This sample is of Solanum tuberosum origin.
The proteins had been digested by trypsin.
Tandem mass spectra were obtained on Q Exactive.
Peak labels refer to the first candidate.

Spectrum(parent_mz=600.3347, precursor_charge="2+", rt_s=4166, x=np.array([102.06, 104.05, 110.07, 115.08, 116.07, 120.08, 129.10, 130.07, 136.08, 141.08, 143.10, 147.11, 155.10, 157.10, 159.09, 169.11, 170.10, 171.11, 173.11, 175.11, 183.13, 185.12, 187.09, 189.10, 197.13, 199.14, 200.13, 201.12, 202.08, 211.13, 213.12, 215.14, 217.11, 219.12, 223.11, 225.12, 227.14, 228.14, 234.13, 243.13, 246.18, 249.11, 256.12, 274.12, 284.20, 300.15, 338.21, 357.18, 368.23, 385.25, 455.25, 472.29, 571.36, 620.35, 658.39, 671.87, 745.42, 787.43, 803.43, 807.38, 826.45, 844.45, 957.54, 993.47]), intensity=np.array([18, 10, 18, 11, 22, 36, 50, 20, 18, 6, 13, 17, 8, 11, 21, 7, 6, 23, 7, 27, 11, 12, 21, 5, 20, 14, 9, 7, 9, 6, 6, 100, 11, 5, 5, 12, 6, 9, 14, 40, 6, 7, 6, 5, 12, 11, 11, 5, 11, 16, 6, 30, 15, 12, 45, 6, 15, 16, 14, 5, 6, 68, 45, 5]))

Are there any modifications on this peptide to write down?
No, none to report.

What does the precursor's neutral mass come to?
In daltons, 1198.655, from (m/z − 1.00728) × 2.

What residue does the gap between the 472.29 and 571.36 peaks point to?
The gap equals 99.07 and corresponds to valine (V), which has a residue mass of 99.07.

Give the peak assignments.
472.29 y4; 571.36 y5 +V; 658.39 y6 +S; 787.43 y7 +E; 844.45 y8 +G; 957.54 y9 +L; 243.13 b2 +EI; 368.23 y3-NH3; 826.45 y8-H2O; 225.12 b2-H2O; 338.21 b3-H2O; 102.06 a1; 215.14 a2; 171.11 int(LG); 284.20 int(ILG)

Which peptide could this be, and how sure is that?
EILGESVSPLR
Match confidence: 99%

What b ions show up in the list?
b2.

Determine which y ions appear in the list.
y4, y5, y6, y7, y8 and y9.

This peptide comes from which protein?
Arf-GAP domain-containing protein (KY290_011358, A0ABQ7W0D2), residues 206 to 216; number of other genes with the same peptide: 1.